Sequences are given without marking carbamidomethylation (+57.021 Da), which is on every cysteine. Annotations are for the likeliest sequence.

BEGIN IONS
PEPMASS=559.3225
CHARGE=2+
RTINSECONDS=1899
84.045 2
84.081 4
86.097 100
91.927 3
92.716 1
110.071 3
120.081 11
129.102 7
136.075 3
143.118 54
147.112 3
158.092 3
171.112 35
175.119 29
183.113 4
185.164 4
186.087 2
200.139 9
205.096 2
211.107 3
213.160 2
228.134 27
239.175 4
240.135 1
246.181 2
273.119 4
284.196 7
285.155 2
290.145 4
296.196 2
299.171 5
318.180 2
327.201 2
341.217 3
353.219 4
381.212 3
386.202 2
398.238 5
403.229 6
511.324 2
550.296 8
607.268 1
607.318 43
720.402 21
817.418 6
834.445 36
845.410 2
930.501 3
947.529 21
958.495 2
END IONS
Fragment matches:
175.12	y1+ +R
290.15	y2+ +D
403.23	y3+ +I
550.30	y4+ +F
607.32	y5+ +G
720.40	y6+ +L
834.45	y7+ +N
947.53	y8+ +I
171.11	b2+ +AV
284.20	b3+ +I
398.24	b4+ +N
511.32	b5+ +L
158.09	y1-NH3+
273.12	y2-NH3+
386.20	y3-NH3+
817.42	y7-NH3+
930.50	y8-NH3+
381.21	b4-NH3+
143.12	a2+
185.16	int(VI-CO)
200.14	int(IN-CO)
205.10	int(GF)
213.16	int(VI)
228.13	int(IN)
285.16	int(NLG)
318.18	int(LGF)
327.20	int(VIN)
341.22	int(INL)
86.10	L/I immonium
120.08	F immonium
Interpretation: AVINLGFIDR
Reliability: 0.99
Also possible: none found
Formula: C51H84N14O14 | Monoisotopic mass: 1116.6291 Da | Explained intensity: 89% | Protein match: Protein translocase subunit SecD (secD, A3DDV9) | Position in protein: 222-231 | Taxon: Acetivibrio thermocellus | Residues the ladder does not order: A1-V2

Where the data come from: Conditions of this sample: organism: SEM1b microbial consortium (Ruminiclostridium thermocellum, Coprothermobacter proteolyticus, Methanothermobacter thermautotrophicus and others); material: cells from culture; medium: spruce cellulose medium; time: 18 h. The proteins were cleaved with trypsin. Measured on Q Exactive (HCD).